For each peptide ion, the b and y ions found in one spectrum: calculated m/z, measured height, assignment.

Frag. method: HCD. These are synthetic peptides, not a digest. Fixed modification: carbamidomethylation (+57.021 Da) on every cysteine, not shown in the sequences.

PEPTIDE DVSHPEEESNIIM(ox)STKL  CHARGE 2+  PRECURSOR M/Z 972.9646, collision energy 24
260.197 ... 234 y2
361.245 ... 57 y3
439.194 ... 1000 b4
448.277 ... 146 y4
595.312 ... 188 y5
665.289 ... 137 b6
708.396 ... 139 y6
753.871 ... 93 y13++
794.332 ... 94 b7
822.401 ... 268 y14++
865.917 ... 268 y15++
915.451 ... 189 y16++
923.374 ... 98 b8
1151.598 ... 75 y10
1237.533 ... 115 b11
1350.617 ... 117 b12
1506.736 ... 277 y13

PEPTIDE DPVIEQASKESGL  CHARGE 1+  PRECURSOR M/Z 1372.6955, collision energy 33
189.123 ... 16 y2
213.087 ... 112 b2
312.155 ... 1000 b3
405.198 ... 24 y4
425.239 ... 524 b4
533.293 ... 342 y5
554.282 ... 594 b5
620.325 ... 511 y6
682.341 ... 542 b6
691.362 ... 367 y7
753.378 ... 772 b7
819.421 ... 186 y8
840.410 ... 249 b8
948.463 ... 243 y9
968.505 ... 90 b9
1061.547 ... 177 y10
1097.547 ... 513 b10
1160.616 ... 25 y11
1184.579 ... 217 b11
1241.601 ... 61 b12
1257.668 ... 366 y12

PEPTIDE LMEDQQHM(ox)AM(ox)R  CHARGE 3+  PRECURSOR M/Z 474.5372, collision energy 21
175.119 ... 8 y1
245.132 ... 118 b2
374.174 ... 14 b3
393.191 ... 6 y3
467.205 ... 33 y7++
524.719 ... 106 y8++
540.227 ... 26 y4
589.240 ... 1000 y9++
654.760 ... 690 y10++
677.286 ... 9 y5
805.344 ... 8 y6

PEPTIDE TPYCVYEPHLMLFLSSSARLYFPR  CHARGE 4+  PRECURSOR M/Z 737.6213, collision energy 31
175.119 ... 75 y1
199.108 ... 282 b2
272.172 ... 106 y2
362.171 ... 115 b3
522.202 ... 103 b4
574.247 ... 393 b9++
592.315 ... 230 y10++
621.270 ... 62 b5
630.790 ... 226 b10++
646.685 ... 211 y16+++
648.857 ... 149 y11++
679.036 ... 1000 y17+++
696.310 ... 122 b11++
722.391 ... 562 y12++
776.405 ... 299 y19+++
778.933 ... 521 y13++
784.333 ... 82 b6
809.428 ... 232 y20+++
844.453 ... 971 y14++
862.771 ... 400 y21+++
900.995 ... 830 y15++
913.376 ... 221 b7
917.126 ... 288 y22+++
1018.051 ... 443 y17++
1082.572 ... 118 y18++
1164.104 ... 188 y19++

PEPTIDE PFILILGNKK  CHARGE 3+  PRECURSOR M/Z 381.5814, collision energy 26
147.113 ... 37 y1
223.640 ... 53 y4++
245.128 ... 316 b2
275.208 ... 70 y2
280.182 ... 277 y5++
336.724 ... 36 y6++
358.213 ... 886 b3
389.251 ... 72 y3
393.266 ... 70 y7++
446.272 ... 1000 y4
449.808 ... 110 y8++
471.297 ... 916 b4
523.342 ... 146 y9++
559.356 ... 787 y5
584.381 ... 274 b5
672.440 ... 148 y6
785.524 ... 131 y7
898.608 ... 6 y8

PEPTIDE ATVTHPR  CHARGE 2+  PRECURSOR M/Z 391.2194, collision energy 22
173.092 ... 219 b2
175.119 ... 169 y1
272.172 ... 291 y2
305.177 ... 830 y5++
355.701 ... 619 y6++
373.208 ... 234 b4
409.231 ... 223 y3
510.267 ... 1000 b5
510.278 ... 1000 y4
609.347 ... 836 y5